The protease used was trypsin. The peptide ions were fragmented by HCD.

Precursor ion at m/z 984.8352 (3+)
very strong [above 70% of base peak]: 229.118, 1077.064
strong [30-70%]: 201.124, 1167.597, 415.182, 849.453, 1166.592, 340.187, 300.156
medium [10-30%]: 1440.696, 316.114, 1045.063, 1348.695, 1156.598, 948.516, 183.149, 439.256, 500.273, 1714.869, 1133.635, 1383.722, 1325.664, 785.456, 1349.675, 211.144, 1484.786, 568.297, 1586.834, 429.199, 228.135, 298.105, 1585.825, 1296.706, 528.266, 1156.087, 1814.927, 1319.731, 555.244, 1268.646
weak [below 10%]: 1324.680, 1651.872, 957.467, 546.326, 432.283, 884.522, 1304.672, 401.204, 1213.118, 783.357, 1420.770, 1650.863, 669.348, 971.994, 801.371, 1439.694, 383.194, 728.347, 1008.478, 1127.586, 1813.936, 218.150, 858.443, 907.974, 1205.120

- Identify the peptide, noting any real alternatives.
  VEADLNGTPIEVETTSYK[+57.0215]VGM[+15.9949]VNTLAK
How sure: fairly confident

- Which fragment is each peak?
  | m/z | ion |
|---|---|
| 218.150 | y_2 |
| 432.283 | y_4 |
| 546.326 | y_5 |
| 849.453 | y_8 |
| 948.516 | y_9 |
| 1133.635 | y_10 |
| 1296.706 | y_11 |
| 1383.722 | y_12 |
| 1484.786 | y_13 |
| 1585.825 | y_14 |
| 1714.869 | y_15 |
| 1813.936 | y_16 |
| 971.994 | y_17++ |
| 1077.064 | y_19++ |
| 1127.586 | y_20++ |
| 1156.087 | y_21++ |
| 1213.118 | y_22++ |
| 229.118 | b_2 |
| 300.156 | b_3 |
| 415.182 | b_4 |
| 528.266 | b_5 |
| 785.456 | y_8-CH4SO |
| 884.522 | y_9-CH4SO |
| 1319.731 | y_12-CH4SO |
| 1650.863 | y_15-CH4SO |
| 1045.063 | y_19-CH4SO++ |
| 783.357 | b_8-NH3 |
| 201.124 | a_2 |
| 500.273 | a_5 |
| 183.149 | internal PI-CO |
| 211.144 | internal PI |
| 228.135 | internal LN |
| 298.105 | internal EAD-H2O |
| 316.114 | internal EAD |
| 340.187 | internal PIE |
| 429.199 | internal EADL |
| 439.256 | internal PIEV |
| 568.297 | internal PIEVE |
| 669.348 | internal PIEVET |
| 1156.598 | y_21++ isotope |
| 1586.834 | y_14 isotope |
| 1651.872 | y_15-CH4SO isotope |
| 1814.927 | y_16 isotope |